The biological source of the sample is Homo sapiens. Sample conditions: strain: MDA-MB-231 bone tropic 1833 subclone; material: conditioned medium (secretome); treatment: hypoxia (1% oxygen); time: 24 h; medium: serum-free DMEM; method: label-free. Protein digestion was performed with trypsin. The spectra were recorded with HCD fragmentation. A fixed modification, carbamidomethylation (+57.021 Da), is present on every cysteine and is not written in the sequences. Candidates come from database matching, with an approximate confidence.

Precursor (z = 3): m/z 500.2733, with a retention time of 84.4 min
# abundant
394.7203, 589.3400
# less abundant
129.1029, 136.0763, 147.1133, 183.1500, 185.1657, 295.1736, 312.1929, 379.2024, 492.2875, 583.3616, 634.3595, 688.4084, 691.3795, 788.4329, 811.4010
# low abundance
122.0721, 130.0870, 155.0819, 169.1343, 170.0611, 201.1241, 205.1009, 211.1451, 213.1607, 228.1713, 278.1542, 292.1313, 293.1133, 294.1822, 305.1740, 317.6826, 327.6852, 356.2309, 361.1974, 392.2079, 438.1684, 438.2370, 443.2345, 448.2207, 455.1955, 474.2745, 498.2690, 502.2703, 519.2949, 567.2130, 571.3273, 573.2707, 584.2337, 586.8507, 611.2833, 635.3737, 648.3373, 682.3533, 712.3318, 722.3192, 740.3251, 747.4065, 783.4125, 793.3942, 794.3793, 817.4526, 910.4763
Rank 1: VKQYYEVPITMK
How sure: very high
Mods: none; Theoretical neutral mass: 1497.7901 Da; Precursor error: +5.3 ppm; Intensity explained: 57%; Measured neutral mass: 1497.798 Da
Assigned peaks: y_5 (589.3400), imm Y (136.0763), y_3 (379.2024), b_6 (811.4010), y_5++ (295.1736), PIT internal (312.1929), y_1-H2O (129.1029), y_1 (147.1133), y_4 (492.2875), y_6 (688.4084), y_2 (278.1542), b_2-NH3 (211.1451), b_4 (519.2949), y_7 (817.4526), YE internal (293.1133), PITM internal (443.2345), PIT-H2O internal (294.1822), y_5-H2O (571.3273), b_5 (682.3533), QYYE internal (584.2337), b_6-NH3 (794.3793), b_3 (356.2309), y_4-H2O (474.2745), b_6-H2O (793.3942), y_1-NH3 (130.0870), QY internal (292.1313), b_7 (910.4763), b_2 (228.1713), b_4-NH3 (502.2703), QYY internal (455.1955)